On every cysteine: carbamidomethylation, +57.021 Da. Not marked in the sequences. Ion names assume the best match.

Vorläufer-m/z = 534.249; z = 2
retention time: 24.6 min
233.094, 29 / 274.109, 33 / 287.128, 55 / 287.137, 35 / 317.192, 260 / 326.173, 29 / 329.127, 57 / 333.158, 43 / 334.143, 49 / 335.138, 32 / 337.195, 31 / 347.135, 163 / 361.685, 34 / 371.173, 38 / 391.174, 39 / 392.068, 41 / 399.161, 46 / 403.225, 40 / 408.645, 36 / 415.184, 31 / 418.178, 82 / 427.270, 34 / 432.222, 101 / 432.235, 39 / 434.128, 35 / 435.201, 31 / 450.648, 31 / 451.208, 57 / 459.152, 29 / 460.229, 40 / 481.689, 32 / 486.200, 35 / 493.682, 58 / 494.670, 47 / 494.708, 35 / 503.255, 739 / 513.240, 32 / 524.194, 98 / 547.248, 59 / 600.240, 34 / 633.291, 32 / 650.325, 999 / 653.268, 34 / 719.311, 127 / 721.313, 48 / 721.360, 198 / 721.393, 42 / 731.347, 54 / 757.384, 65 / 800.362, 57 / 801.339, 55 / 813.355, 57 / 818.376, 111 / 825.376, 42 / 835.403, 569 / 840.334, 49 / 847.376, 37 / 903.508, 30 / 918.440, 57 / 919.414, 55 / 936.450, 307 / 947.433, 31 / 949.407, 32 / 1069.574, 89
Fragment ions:
y3+ +AAR: 317.19
y4+ +D: 432.22
y5+ +A: 503.26
y6+ +F: 650.33
y7+ +A: 721.36
y8+ +N: 835.40
y9+ +T: 936.45
b2+ +MT: 233.09
b3+ +N: 347.14
b4+ +A: 418.18
y6-NH3+: 633.29
y8-NH3+: 818.38
y9-H2O+: 918.44
b3-H2O+: 329.13
Top hit: MTNAFADAAR
Match confidence: 99%
Calculated mass: 1066.4866 Da | Share of listed intensity explained: 62% | Protein: N-acyl-D-glucosamine 2-epimerase (CCNA_03732, A0A0H3CCZ1) | Species: Caulobacter vibrioides | Residues the ladder does not order: A8-R10

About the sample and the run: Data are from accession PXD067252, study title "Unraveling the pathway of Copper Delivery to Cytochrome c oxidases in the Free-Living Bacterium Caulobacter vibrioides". Species: Caulobacter vibrioides NA1000. Conditions of this sample: strain: NA1000; material: whole cells. The enzyme used for digestion was trypsin. Note that the instrument was timsTOF Pro.